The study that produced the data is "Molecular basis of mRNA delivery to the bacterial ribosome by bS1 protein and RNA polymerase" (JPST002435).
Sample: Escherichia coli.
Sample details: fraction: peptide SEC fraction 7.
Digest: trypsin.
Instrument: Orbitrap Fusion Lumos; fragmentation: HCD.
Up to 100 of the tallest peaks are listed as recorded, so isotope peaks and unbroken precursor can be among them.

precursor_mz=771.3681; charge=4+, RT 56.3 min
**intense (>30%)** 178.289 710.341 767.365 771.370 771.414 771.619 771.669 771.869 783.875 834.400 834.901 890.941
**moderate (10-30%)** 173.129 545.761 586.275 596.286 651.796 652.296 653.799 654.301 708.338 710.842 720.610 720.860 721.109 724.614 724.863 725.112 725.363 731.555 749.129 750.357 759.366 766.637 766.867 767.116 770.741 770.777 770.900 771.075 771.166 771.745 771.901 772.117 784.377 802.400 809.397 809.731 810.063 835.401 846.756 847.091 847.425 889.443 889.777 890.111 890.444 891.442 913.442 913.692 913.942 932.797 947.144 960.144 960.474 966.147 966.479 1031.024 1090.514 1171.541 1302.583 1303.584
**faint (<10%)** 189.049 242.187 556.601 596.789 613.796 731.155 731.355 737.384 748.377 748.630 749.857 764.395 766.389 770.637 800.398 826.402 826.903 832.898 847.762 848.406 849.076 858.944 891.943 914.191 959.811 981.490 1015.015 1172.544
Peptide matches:
* IGAYHVETENGMITFLDTPGHAAFTSM[Oxidation]R (moderate)
* IGAYHVETENGMITFLDTP[Oxidation]GHAAFTSMR (very low)
From protein: Translation initiation factor IF-2 (infB, P0A706) | Position in protein: 428-455 | Observed mass: 3081.443 Da
Matched peaks under the best match: 545.761: y10++; 556.601: y15+++; 586.275: b11++; 596.286: y11++; 596.789: y11++ 13C; 651.796: b12++; 652.296: b12++ 13C; 653.799: y12++; 654.301: y12++ 13C; 708.338: b13++; 710.341: y13++; 710.842: y13++ 13C; 749.857: b14-H2O++; 750.357: b14-H2O++ 13C; 766.867: parent-H2O++++; 767.116: parent-NH3++++; 767.365: parent-NH3++++ 13C; 771.370: parent++++; 771.619: parent++++ 13C; 771.869: parent++++ 13C2; 772.117: parent++++ 13C3; 783.875: y14++; 784.377: y14++ 13C; 802.400: y15-CH4SO++; 809.397: b23+++; 809.731: b23+++ 13C; 810.063: b23+++ 13C2; 834.400: y15++; 834.901: y15++ 13C; 835.401: y15++ 13C2; 858.944: y16-CH4SO++; 890.941: y16++; 891.442: y16++ 13C; 891.943: y16++ 13C2; 1090.514: y10; 1171.541: b11; 1172.544: b11 13C; 1302.583: b12; 1303.584: b12 13C